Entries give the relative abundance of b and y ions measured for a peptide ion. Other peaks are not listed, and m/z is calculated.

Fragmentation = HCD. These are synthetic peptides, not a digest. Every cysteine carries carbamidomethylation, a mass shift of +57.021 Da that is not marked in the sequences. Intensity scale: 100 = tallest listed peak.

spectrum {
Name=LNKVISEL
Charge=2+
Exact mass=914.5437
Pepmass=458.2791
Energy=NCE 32
#	mass	relative abundance	label
1	132.102	100	y(1)
2	228.134	18	b(2)
3	261.145	9	y(2)
4	348.177	10	y(3)
5	356.229	21	b(3)
6	455.298	67	b(4)
7	461.261	5	y(4)
8	568.382	18	b(5)
9	655.414	12	b(6)
10	688.424	30	y(6)
11	784.456	18	b(7)
12	802.467	31	y(7)
}

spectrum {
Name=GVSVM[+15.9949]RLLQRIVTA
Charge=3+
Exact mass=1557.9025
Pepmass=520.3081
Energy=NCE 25
#	mass	relative abundance	label
1	157.097	10	b(2)
2	191.103	6	y(2)
3	244.129	2	b(3)
4	380.213	1	b(7)^2
5	535.346	1	y(9)^2
6	608.863	9	y(10)^2
7	635.377	3	b(11)^2
8	658.398	9	y(11)^2
9	684.911	14	b(12)^2
10	687.415	4	y(6)
11	701.914	100	y(12)^2
12	735.435	6	b(13)^2
13	800.499	2	y(7)
}

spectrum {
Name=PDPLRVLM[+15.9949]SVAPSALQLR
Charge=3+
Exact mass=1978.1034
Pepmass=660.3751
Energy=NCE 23
#	mass	relative abundance	label
1	213.087	22	b(2)
2	392.737	54	y(7)^2
3	416.262	2	y(3)
4	428.256	27	y(8)^2
5	469.760	14	b(8)^2
6	513.276	22	b(9)^2
7	529.346	5	y(4)
8	562.810	39	b(10)^2
9	579.325	2	b(5)
10	598.329	76	b(11)^2
11	600.383	3	y(5)
12	646.855	2	b(12)^2
13	687.415	5	y(6)
14	690.371	2	b(13)^2
15	784.468	100	y(7)
16	791.477	2	b(7)
17	855.505	54	y(8)
18	884.019	42	y(16)^2
19	941.533	5	y(17)^2
20	1025.545	3	b(9)
21	1041.605	3	y(10)
22	1124.613	8	b(10)
23	1195.650	15	b(11)
}

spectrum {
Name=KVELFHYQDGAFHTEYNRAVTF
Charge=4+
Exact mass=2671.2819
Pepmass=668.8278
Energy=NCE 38
#	mass	relative abundance	label
1	166.086	58	y(1)
2	228.171	8	b(2)
3	267.134	35	y(2)
4	357.213	5	b(3)
5	377.716	11	b(6)^2
6	459.248	5	b(7)^2
7	470.297	5	b(4)
8	523.277	5	b(8)^2
9	593.341	6	y(5)
10	609.301	10	b(10)^2
11	617.366	18	b(5)
12	619.302	23	y(10)^2
13	644.820	18	b(11)^2
14	707.383	23	y(6)
15	754.425	18	b(6)
16	756.865	8	y(13)^2
17	814.379	6	y(14)^2
18	870.447	61	y(7)
19	959.940	13	y(16)^2
20	999.489	64	y(8)
21	1028.469	6	y(17)^2
22	1100.537	100	y(9)
23	1237.596	27	y(10)
24	1288.632	6	b(11)
25	1384.664	6	y(11)
}